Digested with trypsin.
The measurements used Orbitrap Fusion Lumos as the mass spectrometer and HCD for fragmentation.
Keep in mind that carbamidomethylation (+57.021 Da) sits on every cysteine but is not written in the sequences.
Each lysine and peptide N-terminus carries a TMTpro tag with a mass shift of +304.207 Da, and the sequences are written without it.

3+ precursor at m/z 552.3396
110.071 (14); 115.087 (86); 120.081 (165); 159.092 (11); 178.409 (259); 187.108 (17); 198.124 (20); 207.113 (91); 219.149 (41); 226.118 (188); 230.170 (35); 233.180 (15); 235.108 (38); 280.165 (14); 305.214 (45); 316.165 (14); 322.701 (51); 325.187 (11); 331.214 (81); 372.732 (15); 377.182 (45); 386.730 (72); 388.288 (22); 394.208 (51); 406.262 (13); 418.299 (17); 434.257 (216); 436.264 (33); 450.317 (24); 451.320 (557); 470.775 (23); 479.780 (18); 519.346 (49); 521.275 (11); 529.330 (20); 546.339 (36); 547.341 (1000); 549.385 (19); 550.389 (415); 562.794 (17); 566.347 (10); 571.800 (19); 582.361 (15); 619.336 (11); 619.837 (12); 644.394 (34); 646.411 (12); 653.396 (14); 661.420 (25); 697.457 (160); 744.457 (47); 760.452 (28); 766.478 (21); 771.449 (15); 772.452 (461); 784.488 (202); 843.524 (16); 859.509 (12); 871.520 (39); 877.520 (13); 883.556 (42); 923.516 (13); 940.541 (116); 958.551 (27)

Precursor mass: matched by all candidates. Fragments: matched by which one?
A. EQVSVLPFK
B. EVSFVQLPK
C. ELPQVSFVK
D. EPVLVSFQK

Chosen: C (ELPQVSFVK). b and y ions that find a matching peak: 3 for A, 2 for B, 11 for C and 2 for D.

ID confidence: very strong
Annotated peaks:
120.081  immonium F
187.108  internal-VS
198.124  internal-PQ-CO
207.113  internal-SF-CO
226.118  internal-PQ
235.108  internal-SF
305.214  cleaved tag
325.187  internal-PQV
406.262  a(1)
434.257  b(1)
451.320  y(1)
519.346  a(2)
529.330  b(2)-H2O
546.339  precursor-H2O^3
547.341  b(2)
550.389  y(2)
644.394  b(3)
697.457  y(3)
744.457  a(4)
766.478  y(4)-H2O
772.452  b(4)
784.488  y(4)
843.524  a(5)
871.520  b(5)
883.556  y(5)
940.541  b(6)-H2O
958.551  b(6)